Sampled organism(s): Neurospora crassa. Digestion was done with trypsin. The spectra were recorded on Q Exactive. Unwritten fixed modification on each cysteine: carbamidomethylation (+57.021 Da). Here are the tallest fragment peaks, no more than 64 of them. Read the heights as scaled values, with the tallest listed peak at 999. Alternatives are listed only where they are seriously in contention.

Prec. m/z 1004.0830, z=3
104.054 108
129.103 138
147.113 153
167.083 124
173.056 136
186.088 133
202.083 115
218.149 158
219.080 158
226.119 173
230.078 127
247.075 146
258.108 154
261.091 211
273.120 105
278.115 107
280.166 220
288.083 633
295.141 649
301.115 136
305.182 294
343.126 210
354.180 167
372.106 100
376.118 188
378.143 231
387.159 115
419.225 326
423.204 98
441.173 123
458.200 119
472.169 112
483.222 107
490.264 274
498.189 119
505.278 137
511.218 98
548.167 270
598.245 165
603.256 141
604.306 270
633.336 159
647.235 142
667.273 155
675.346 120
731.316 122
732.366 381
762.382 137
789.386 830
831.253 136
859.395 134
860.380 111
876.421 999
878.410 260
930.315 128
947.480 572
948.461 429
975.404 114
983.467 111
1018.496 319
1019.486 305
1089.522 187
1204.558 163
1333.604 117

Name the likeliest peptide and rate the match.
GDDMEVDNAPLS[Phospho]PQQEDAAASGGANANSAK
Reliability: confident, 99%

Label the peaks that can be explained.
104.05 [imm M], 129.10 [y1-H2O], 147.11 [y1], 173.06 [b2], 186.09 [int. NA], 202.08 [int. NS], 218.15 [y2], 219.08 [int. DM-CO], 226.12 [int. PQ], 230.08 [int. DN], 247.08 [int. DM], 258.11 [int. QE], 261.09 [int. ME], 273.12 [int. ANS], 288.08 [b3], 301.12 [int. DNA], 305.18 [y3], 354.18 [int. PQQ], 376.12 [int. DME], 378.14 [int. PLS[Phospho]], 419.23 [y4], 483.22 [int. PQQE], 490.26 [y5], 548.17 [b5], 598.25 [int. PQQED], 603.26 [int. PLS[Phospho]PQ], 604.31 [y6], 647.24 [b6], 675.35 [y7], 731.32 [int. PLS[Phospho]PQQ], 732.37 [y8], 789.39 [y9], 859.40 [y10-NH3], 876.42 [y10], 930.32 [b9-NH3], 983.47 [y21-H3PO4 2+], 1018.50 [y12], 1089.52 [y13], 1204.56 [y14], 1333.60 [y15]